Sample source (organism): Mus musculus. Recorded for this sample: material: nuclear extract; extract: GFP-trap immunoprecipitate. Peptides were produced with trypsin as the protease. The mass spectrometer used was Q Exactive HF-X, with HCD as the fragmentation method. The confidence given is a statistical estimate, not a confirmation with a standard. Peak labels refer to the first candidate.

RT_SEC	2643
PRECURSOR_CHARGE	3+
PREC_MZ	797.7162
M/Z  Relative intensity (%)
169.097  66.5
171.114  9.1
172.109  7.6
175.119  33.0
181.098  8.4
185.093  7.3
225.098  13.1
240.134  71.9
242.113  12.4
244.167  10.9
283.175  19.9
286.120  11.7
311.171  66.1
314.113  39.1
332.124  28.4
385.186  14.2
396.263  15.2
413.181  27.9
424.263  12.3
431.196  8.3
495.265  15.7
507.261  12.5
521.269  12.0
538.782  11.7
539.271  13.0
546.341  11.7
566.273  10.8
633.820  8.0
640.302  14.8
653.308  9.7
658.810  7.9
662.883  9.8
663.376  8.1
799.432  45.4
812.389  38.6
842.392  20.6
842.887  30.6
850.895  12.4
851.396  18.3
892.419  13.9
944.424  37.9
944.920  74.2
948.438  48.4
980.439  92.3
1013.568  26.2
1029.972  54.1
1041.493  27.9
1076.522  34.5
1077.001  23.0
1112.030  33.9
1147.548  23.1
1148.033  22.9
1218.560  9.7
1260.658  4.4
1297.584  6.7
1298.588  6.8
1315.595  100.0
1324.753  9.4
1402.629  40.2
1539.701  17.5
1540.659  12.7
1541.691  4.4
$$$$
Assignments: 169.097 is b2, 175.119 is y1, 185.093 is internal SP, 225.098 is internal HS, 240.134 is b3, 283.175 is a4, 311.171 is b4, 396.263 is a5, 424.263 is b5, 495.265 is b11^2+, 521.269 is b6-NH3, 538.782 is b12^2+, 640.302 is y5, 812.389 is y7, 1076.522 is y21^2+, 1112.030 is y22^2+, 1147.548 is y23^2+, 1218.560 is y11, 1260.658 is b14, 1297.584 is y12-H2O, 1298.588 is y12-NH3, 1315.595 is y12, 1402.629 is y13, 1539.701 is y14
First choice: PAAALNAGSVHSPSTSMATSSQYR
Match confidence: 0.99
PTMs: none; Formula: C99H159N31O36S; Monoisotopic mass: 2390.1285 Da; Intensity explained: 44%; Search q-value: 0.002; Source protein: Cyclin-dependent kinase 2-associated protein 1 (Cdk2ap1, O35207); Protein's organism: Mus musculus